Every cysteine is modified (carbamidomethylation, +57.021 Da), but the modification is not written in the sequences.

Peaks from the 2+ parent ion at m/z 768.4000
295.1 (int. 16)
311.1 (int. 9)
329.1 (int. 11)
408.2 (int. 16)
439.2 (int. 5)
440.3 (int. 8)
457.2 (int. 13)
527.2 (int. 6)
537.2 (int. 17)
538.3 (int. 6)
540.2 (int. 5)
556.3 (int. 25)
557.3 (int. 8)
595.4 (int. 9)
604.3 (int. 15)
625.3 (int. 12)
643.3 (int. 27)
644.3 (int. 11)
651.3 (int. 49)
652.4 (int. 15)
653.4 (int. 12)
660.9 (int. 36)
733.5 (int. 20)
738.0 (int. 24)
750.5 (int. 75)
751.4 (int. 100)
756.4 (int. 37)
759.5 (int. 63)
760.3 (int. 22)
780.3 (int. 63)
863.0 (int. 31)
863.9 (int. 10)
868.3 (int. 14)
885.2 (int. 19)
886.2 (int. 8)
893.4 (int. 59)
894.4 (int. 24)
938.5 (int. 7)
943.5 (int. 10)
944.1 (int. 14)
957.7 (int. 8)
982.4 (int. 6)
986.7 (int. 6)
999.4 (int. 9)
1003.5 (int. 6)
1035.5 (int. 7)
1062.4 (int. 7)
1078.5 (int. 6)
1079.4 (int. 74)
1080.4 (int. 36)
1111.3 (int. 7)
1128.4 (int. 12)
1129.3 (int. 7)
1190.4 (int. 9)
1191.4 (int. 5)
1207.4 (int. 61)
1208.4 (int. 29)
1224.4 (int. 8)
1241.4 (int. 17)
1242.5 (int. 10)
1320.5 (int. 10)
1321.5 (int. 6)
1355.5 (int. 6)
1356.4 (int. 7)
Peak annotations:
| m/z | ion |
|---|---|
| 295.1 | y2 |
| 408.2 | y3 |
| 537.2 | y4 |
| 651.3 | y5 |
| 780.3 | y6 |
| 893.4 | y7 |
| 1079.4 | y8 |
| 540.2 | y8++ |
| 1207.4 | y9 |
| 604.3 | y9++ |
| 1320.5 | y10 |
| 660.9 | y10++ |
| 329.1 | b3 |
| 457.2 | b4 |
| 643.3 | b5 |
| 756.4 | b6 |
| 999.4 | b8 |
| 1128.4 | b9 |
| 1241.4 | b10 |
| 1355.5 | b11 |
| 1062.4 | y8-NH3 |
| 1190.4 | y9-NH3 |
| 595.4 | y9-H2O++ |
| 311.1 | b3-H2O |
| 439.2 | b4-H2O |
| 440.3 | b4-NH3 |
| 625.3 | b5-H2O |
| 868.3 | b7-NH3 |
| 982.4 | b8-NH3 |
| 1111.3 | b9-NH3 |
| 1224.4 | b10-NH3 |
| 759.5 | parent-H2O++ |
| 538.3 | y4 M+1 |
| 644.3 | b5 M+1 |
| 652.4 | y5 M+1 |
| 894.4 | y7 M+1 |
| 1080.4 | y8 M+1 |
| 1129.3 | b9 M+1 |
| 1191.4 | y9-NH3 M+1 |
| 1208.4 | y9 M+1 |
| 1242.5 | b10 M+1 |
| 1321.5 | y10 M+1 |
Leading candidate: NTIQWLENELNR(+6)
Assignment confidence: 0.99
Also possible: none
Mods: a heavy SILAC label on R12
Molecular formula: C60[13C]6H104N20O22
Monoisotopic mass: 1534.7835 Da
Mass error: +1.2 ppm
Species: Homo sapiens
Neutral mass: 1534.785 Da
Order not fixed by the main ion series: N1-T2

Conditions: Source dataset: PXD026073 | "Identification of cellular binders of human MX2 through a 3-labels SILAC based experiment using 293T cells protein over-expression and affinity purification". Species: Homo sapiens. Digestion protease: trypsin. Spectra were acquired on LTQ Orbitrap Velos. MS2 resolution: low (0.5 m/z tolerance).